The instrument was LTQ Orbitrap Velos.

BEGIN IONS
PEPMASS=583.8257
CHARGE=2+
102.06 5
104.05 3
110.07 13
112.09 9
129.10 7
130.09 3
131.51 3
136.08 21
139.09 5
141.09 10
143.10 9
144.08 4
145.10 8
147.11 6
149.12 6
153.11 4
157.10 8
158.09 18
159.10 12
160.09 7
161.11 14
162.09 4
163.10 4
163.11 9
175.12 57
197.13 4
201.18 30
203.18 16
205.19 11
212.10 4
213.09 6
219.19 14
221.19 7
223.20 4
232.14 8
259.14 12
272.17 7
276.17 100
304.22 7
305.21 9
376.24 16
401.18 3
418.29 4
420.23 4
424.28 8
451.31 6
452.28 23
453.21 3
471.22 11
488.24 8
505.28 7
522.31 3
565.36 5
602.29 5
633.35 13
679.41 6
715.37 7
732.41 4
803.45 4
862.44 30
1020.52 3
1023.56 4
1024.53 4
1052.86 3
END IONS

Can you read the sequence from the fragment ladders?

With m/z 583.8257 and charge 2+, the precursor has a neutral mass of 1165.637 Da.

Reading from the C-terminal end, the y series starts at water plus a proton (19.018):
y1 175.12: +156.10 = R
y2 276.17: +101.05 = T
y4 488.24: +212.07 = possibly D + P (order not shown)
y5 602.29: +114.05 = N
y6 715.37: +113.08 = L/I
From the last y ion up to MH+: 451.27 = F with the terminal +304.21

We read the b series from the N-terminus, starting from a proton (1.007):
b1 452.28: +451.27 = F with the terminal +304.21
b2 565.36: +113.08 = L/I
b3 679.41: +114.05 = N

Reading, N- to C-terminus: [+304.2054]-FLN[212.07]TR (unresolved stretches are given as masses). I and L are not distinguished.

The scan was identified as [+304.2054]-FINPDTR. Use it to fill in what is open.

212.07 Da is PD, whose residues add up to 212.080.
Its calculated mass is 1165.640 Da, and the precursor gives 1165.637.

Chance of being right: 0.99
Annotation: Imm-R-NH3 112.09 | y_1-NH3 158.09 | y_1 175.12 | y_2-NH3 259.14 | y_2 276.17 | tag ion 305.21 | a_1 424.28 | b_1 452.28 | y_4-NH3 471.22 | y_4 488.24 | b_2 565.36 | y_5 602.29 | b_3 679.41 | y_6 715.37